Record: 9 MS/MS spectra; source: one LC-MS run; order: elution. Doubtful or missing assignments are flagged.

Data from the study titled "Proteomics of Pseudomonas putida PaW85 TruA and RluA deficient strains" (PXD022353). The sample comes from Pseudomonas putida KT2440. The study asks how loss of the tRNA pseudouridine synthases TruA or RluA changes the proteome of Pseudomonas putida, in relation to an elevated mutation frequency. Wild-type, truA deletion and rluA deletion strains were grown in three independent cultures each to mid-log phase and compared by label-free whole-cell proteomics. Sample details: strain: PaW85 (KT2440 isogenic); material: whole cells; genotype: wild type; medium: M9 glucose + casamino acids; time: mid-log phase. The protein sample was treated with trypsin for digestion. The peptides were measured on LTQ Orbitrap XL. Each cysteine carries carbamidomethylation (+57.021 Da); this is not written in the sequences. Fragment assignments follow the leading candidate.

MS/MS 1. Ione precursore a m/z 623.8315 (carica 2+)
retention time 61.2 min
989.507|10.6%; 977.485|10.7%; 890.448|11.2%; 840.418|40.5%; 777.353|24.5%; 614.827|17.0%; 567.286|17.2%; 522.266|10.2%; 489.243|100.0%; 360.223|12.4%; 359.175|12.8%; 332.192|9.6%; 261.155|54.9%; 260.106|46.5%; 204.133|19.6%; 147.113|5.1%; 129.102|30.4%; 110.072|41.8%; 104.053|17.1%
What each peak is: 147.11 is y(1) +K; 204.13 is y(2) +G; 261.16 is y(3) +G; 360.22 is y(4) +V; 840.42 is y(8); 977.49 is y(9) +H; 489.24 is y(9)²⁺; 567.29 is y(11)²⁺ +GV; 522.27 is b(5); 129.10 is y(1)-H2O; 614.83 is precursor-H2O²⁺; 110.07 is imm. H
Sequence: LGVHDVEHVGGK (prob. 99%)
Error: +1.5 ppm | Intensity explained: 73% | From protein: Phosphoenolpyruvate synthase (ppsA, Q88L53)

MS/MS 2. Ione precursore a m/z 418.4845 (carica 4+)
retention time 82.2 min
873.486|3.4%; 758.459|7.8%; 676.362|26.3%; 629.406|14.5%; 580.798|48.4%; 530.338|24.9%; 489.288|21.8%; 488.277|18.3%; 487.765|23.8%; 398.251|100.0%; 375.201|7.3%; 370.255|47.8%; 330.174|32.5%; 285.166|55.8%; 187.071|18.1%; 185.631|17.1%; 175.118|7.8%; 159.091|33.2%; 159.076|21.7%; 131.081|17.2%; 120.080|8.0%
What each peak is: 530.34 is y(4); 629.41 is y(5) +V; 758.46 is y(6) +E; 873.49 is y(7) +D; 487.77 is y(8)²⁺ +T; 580.80 is y(10)²⁺ +GE; 285.17 is b(2) +RQ; 398.25 is b(3) +I; 370.26 is a(3); 159.08 is int(GE-CO); 187.07 is int(GE)
Sequence: RQIIGETDEVLNRK (prob. 80%); or RQIIGESEEVLNRK (prob. 20%)

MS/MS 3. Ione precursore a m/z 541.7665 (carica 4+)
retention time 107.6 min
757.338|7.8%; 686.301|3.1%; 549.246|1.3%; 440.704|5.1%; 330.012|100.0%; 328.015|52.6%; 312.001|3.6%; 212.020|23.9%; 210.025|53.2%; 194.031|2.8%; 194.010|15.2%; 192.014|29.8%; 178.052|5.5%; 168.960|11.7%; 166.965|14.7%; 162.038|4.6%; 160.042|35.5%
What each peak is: 549.25 is y(4); 686.30 is y(5) +H; 757.34 is y(6) +A; 440.70 is b(7)²⁺
Sequence: RTHQNQDLGPFIAHEMNR (prob. 60%); or something unlisted (prob. 40%)

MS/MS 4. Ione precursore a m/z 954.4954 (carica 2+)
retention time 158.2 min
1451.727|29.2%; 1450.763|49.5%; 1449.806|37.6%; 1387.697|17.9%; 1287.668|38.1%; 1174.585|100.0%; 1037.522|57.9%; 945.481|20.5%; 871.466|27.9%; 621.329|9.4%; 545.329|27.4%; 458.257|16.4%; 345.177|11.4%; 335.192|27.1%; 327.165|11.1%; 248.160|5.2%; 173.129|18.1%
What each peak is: 248.16 is y(2) +TK; 335.19 is y(3) +S; 545.33 is y(5) +PL; 1037.52 is y(10); 1174.59 is y(11) +H; 1287.67 is y(12) +I; 345.18 is b(4); 458.26 is b(5) +L; 621.33 is b(6) +Y; 871.47 is b(8) +IH; 327.17 is b(4)-H2O; 945.48 is precursor-H2O²⁺
Sequence: SGSILYIHGFNSSPLSTK (prob. 90%)
Error: -1.4 ppm | Intensity explained: 70% | From protein: Esterase (PP_4916, Q88DB1)

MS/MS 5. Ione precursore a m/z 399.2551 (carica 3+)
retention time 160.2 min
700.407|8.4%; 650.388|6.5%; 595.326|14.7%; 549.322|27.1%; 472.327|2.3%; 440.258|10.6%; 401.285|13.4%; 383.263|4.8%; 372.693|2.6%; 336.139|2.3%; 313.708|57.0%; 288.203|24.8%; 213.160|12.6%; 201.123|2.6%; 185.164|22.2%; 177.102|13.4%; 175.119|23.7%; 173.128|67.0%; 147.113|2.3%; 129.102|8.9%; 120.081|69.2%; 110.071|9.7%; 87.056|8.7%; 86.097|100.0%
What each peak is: 175.12 is y(1) +R; 288.20 is y(2) +L; 401.29 is y(3) +L; 472.33 is y(4) +A; 700.41 is y(7) +GGN; 213.16 is b(2) +IV; 383.26 is b(4) +VA; 185.16 is a(2); 86.10 is imm. L/I; 87.06 is imm. N
Sequence: IVVALGGNALLR (prob. 99%)
Error: -1.1 ppm | Intensity explained: 43% | From protein: Carbamate kinase (arcC, Q88P54)

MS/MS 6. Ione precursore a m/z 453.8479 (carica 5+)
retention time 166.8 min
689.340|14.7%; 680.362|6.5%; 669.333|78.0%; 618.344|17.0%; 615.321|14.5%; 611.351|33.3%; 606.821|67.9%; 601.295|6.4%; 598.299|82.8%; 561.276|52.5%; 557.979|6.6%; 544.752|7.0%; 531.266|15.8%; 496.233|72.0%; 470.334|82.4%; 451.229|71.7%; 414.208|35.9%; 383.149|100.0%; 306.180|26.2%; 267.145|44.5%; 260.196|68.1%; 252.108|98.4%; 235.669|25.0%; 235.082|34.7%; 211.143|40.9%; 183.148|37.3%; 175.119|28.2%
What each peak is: 260.20 is y(2) +LK; 470.33 is y(4) +PI; 235.67 is y(4)²⁺; 252.11 is b(2) +NH; 383.15 is b(3) +M; 496.23 is b(4) +L; 606.82 is b(11)²⁺; 680.36 is b(12)²⁺ +F; 235.08 is b(2)-NH3; 183.15 is int(LP-CO); 211.14 is int(LP)
Sequence: NHMLVGGIRPHFYCLPILK (prob. 90%)
Error: -1.9 ppm | Intensity explained: 54% | From protein: Dihydroorotase (pyrC, Q88NW7)

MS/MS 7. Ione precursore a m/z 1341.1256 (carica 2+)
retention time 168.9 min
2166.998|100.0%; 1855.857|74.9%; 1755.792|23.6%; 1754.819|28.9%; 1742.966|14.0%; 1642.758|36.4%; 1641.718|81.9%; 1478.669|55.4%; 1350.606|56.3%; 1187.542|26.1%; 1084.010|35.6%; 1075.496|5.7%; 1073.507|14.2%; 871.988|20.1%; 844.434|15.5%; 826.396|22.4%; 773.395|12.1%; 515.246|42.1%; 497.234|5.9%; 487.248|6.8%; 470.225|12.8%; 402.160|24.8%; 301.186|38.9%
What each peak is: 301.19 is y(3) +GPK; 773.40 is y(8); 844.43 is y(9) +A; 1073.51 is y(11) +ND; 1187.54 is y(12) +N; 1350.61 is y(13) +Y; 1478.67 is y(14) +Q; 1641.72 is y(15) +Y; 1754.82 is y(16) +L; 1855.86 is y(17) +T; 2167.00 is y(20) +PDV; 1084.01 is y(20)²⁺; 402.16 is b(4); 515.25 is b(5) +L; 826.40 is b(8) +PDV; 1075.50 is y(20)-NH3²⁺; 497.23 is b(5)-H2O; 487.25 is a(5)
Sequence: TGDQLPDVTLYQYNNDAGACAIGPK (prob. 99%)
Error: -2.7 ppm | Intensity explained: 86% | From protein: Glutathione-dependent peroxiredoxin (PP_2700, Q88JE9)

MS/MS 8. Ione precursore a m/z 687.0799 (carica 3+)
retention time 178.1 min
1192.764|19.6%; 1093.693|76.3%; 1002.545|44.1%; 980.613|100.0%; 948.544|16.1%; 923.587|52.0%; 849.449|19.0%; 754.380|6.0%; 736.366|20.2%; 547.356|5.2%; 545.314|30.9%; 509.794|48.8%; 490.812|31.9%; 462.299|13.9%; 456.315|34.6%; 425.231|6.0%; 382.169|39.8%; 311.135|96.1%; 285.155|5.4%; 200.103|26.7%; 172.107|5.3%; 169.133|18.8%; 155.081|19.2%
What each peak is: 456.32 is y(4); 923.59 is y(8); 462.30 is y(8)²⁺; 980.61 is y(9) +G; 490.81 is y(9)²⁺; 1093.69 is y(10) +I; 547.36 is y(10)²⁺; 1192.76 is y(11) +V; 200.10 is b(2) +QA; 754.38 is b(8); 311.14 is b(3)-NH3; 382.17 is b(4)-NH3; 736.37 is b(8)-H2O; 849.45 is b(9)-H2O; 172.11 is a(2); 155.08 is int(GP); 285.16 is int(GVQ)
Sequence: QAQAAGVQLVIGPLEKPLVK (prob. 90%)
Error: -1.1 ppm | Intensity explained: 78% | From protein: Lipoprotein (PP_1325, Q88N87)

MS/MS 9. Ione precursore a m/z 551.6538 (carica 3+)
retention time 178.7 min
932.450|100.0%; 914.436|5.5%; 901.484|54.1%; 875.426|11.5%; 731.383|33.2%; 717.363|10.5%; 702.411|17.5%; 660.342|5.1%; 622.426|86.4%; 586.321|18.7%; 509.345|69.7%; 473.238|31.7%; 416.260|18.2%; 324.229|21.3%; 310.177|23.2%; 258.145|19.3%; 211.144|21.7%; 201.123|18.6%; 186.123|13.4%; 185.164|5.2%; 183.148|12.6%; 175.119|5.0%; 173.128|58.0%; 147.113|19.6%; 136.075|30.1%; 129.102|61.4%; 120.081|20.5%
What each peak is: 147.11 is y(1) +K; 310.18 is y(2) +Y; 473.24 is y(3) +Y; 586.32 is y(4) +L; 717.36 is y(5) +M; 875.43 is y(7) +GT; 932.45 is y(8) +G; 186.12 is b(2) +GK; 509.35 is b(5) +IPL; 622.43 is b(6) +L; 129.10 is y(1)-H2O; 914.44 is y(8)-H2O; 183.15 is int(IP-CO); 211.14 is int(IP); 324.23 is int(IPL); 136.08 is imm. Y
Sequence: GKIPLLVGGTMLYYK (prob. 99%)
Error: +1.5 ppm | Intensity explained: 68% | From protein: tRNA dimethylallyltransferase (miaA, Q88DD2)